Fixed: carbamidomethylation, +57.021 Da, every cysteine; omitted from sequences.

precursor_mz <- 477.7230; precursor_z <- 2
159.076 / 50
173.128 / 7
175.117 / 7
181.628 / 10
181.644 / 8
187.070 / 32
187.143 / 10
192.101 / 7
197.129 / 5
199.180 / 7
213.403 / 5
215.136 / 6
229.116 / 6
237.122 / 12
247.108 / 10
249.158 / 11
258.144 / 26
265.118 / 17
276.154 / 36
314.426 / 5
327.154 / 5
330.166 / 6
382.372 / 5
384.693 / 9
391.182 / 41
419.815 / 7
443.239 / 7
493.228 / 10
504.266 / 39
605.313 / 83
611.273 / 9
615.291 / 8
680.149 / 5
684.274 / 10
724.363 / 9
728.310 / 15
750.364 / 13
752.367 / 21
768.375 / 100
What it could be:
1. GEYTLDEK | 99%
Modified residues: none
Error: -2.9 ppm
Matched intensity: 72%
Backbone bonds with an ion: 5 of 7
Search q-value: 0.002
Species: Saccharomyces cerevisiae
Order not fixed by the main ion series: G1-E2, E7-K8
Annotated peaks: y6 (768.38) | y5 (605.31) | a2 (159.08) | y3 (391.18) | y4 (504.27) | y2 (276.15) | b2 (187.07) | y2-18 (258.14) | int YT (265.12) | y6-18 (750.36) | int YT-28 (237.12) | int YTLD (493.23) | int YT-18 (247.11) | y6(2+) (384.69) | int TLD (330.17) | int LD (229.12)

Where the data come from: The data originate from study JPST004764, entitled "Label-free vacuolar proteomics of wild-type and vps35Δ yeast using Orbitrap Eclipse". Derived from Saccharomyces cerevisiae. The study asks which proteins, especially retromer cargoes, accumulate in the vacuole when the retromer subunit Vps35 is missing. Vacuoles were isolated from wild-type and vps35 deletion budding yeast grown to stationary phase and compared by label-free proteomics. Vacuole isolation from stationary-phase cells; digestion with the Preomics iST kit; label-free DDA on an Orbitrap Eclipse with FAIMS (-45/-65 V); Proteome Discoverer search against UniProt yeast, 1% FDR. Experimental condition: strain: BY4741; material: isolated vacuoles; genotype: wild type; time: stationary phase. Proteins were subjected to digestion with trypsin. Fragmentation: HCD; instrument: Orbitrap Eclipse.